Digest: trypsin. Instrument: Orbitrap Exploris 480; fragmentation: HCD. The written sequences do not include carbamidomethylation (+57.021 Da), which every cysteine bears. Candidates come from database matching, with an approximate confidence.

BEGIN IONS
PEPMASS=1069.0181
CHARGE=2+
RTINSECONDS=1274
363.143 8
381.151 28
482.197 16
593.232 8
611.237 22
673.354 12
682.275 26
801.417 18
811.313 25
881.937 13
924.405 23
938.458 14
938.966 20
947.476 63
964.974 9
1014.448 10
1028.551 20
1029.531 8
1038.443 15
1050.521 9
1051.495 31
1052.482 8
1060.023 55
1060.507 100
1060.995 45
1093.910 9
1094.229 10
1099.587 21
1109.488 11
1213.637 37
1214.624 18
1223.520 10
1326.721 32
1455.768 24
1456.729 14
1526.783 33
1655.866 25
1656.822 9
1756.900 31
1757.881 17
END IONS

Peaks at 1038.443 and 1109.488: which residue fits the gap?
The gap is 71.045, which matches alanine (A), residue mass 71.037.

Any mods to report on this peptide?
Nope.

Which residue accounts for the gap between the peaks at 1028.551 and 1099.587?
They sit 71.036 apart, and that matches alanine (A) (residue mass 71.037).

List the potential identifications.
- NEHTEAELNANIQQQLER, probability 0.99

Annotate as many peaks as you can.
673.35 y5+, 801.42 y6+, 1028.55 y8+, 1099.59 y9+, 1213.64 y10+, 1326.72 y11+, 1455.77 y12+, 1526.78 y13+, 1655.87 y14+, 1756.90 y15+, 947.48 y16++, 381.15 b3+, 482.20 b4+, 611.24 b5+, 682.28 b6+, 811.31 b7+, 924.41 b8+, 1038.44 b9+, 1109.49 b10+, 1223.52 b11+, 938.46 y16-H2O++, 938.97 y16-NH3++, 363.14 b3-H2O+, 593.23 b5-H2O+, 1060.02 p-H2O++, 1060.51 p-NH3++

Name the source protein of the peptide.
Adventurous-gliding motility protein Z (aglZ, Q1D823), residues 517 to 534.

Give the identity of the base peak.
Ion p-NH3++ is the peak at m/z 1060.507: the whole peptide after loss of ammonia.

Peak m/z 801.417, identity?
The annotation at m/z 801.417 is y6+, which stands for the last 6 residues (QQQLER), charge 1+.